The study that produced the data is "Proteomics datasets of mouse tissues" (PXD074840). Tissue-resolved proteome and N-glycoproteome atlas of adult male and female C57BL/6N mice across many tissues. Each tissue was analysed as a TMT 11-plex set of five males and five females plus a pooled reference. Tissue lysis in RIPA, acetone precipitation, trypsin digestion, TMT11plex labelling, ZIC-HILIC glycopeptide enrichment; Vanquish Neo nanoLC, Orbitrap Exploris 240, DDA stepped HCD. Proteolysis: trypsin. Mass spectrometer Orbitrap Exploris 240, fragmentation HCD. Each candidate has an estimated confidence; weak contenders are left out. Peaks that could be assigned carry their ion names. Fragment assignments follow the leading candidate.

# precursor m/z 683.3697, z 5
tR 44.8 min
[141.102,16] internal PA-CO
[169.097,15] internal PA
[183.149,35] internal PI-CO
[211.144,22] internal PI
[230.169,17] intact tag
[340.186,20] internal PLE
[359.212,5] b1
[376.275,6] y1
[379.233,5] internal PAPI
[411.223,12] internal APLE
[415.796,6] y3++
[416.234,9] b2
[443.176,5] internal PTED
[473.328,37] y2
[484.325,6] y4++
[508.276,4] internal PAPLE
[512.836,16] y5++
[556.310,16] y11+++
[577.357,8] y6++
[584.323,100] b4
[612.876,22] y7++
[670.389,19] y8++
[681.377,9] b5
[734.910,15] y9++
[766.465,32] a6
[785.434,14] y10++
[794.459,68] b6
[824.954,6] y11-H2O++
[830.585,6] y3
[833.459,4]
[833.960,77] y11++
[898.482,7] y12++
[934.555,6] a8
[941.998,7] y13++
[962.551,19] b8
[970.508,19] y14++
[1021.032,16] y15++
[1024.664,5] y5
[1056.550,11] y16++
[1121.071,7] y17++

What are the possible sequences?
[+229.1629]-EGPAPIPAPLEATGSEPTEDAEGHK[+229.1629]PK[+229.1629]
Assignment confidence: high
Alternative assignments: n/a

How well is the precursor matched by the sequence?
Calculation gives m/z 683.3699, hence an error of -0.3 ppm.

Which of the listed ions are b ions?
b1, b2, b4, b5, b6 and b8.

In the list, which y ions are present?
y1, y2, y3, y4, y5, y6, y7, y8, y9, y10, y11, y12, y13, y14, y15, y16 and y17.

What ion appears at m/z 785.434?
m/z 785.434 = y10++; the last 10 residues (TEDAEGHKPK), charge 2+.